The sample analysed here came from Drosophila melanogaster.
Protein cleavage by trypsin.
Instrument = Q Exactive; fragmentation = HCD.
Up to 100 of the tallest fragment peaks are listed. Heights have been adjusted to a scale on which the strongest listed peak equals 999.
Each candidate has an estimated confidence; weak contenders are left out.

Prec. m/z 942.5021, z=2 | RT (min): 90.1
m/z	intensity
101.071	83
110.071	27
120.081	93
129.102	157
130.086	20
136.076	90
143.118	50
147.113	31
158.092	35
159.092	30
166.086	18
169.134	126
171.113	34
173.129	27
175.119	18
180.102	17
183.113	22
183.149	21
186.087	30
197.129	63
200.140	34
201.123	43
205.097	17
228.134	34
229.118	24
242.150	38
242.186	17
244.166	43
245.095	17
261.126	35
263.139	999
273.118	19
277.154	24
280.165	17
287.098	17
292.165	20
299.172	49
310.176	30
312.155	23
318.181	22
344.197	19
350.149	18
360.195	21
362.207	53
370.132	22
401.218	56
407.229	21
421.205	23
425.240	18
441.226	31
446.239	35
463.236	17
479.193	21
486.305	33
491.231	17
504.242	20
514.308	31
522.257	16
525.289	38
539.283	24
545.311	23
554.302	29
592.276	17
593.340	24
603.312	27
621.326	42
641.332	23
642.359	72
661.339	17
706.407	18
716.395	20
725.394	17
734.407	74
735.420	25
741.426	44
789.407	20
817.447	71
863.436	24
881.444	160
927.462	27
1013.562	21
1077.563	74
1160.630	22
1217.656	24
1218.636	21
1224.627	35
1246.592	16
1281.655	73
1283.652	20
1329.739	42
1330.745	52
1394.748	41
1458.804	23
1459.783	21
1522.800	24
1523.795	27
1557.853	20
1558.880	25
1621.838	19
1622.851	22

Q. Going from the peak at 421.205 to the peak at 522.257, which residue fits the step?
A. They sit 101.052 apart, and that matches threonine (T) (residue mass 101.048).

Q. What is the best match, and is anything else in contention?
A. KYETVIM[Oxidation]PVFGIQVPF (99%)

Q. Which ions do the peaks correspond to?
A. y1 = 166.086; y2 = 263.139; y3 = 362.207; b2 = 292.165; b3 = 421.205; b4 = 522.257; b5 = 621.326; b6 = 734.407; b7 = 881.444; b9 = 1077.563; b9++ = 539.283; b10 = 1224.627; b11 = 1281.655; b11++ = 641.332; b12 = 1394.748; b13 = 1522.800; y3-H2O = 344.197; b4-H2O = 504.242; b5-H2O = 603.312; b6-H2O = 716.395; b7-CH4SO = 817.447; b7-H2O = 863.436; b9-CH4SO = 1013.562; b10-CH4SO = 1160.630; b11-CH4SO = 1217.656; b12-CH4SO = 1330.745; b13-CH4SO = 1458.804; internal GI-CO = 143.118; internal PV-CO = 169.134; internal GI = 171.113; internal TV-CO = 173.129; internal TV-H2O = 183.113; internal PV = 197.129; internal QV-CO = 200.140; internal TV = 201.123; internal FG = 205.097; internal QV = 228.134; internal IQ = 242.150; internal M[Oxidation]P = 245.095; internal IM[Oxidation] = 261.126; internal GIQ = 299.172; internal FGI = 318.181; internal VIM[Oxidation] = 360.195; internal PVFG = 401.218; internal FGIQ = 446.239; internal M[Oxidation]PVF = 491.231; internal PVFGIQ = 642.359; immonium Q = 101.071; immonium F = 120.081; immonium Y = 136.076; b13 isotope = 1523.795

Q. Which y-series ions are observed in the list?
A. y1, y2 and y3.

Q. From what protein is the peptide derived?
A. FACT complex subunit spt16 (dre4, Q8IRG6), residues 540 to 555.

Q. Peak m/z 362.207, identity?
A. m/z 362.207: y3, the last 3 residues (VPF), charge 1+.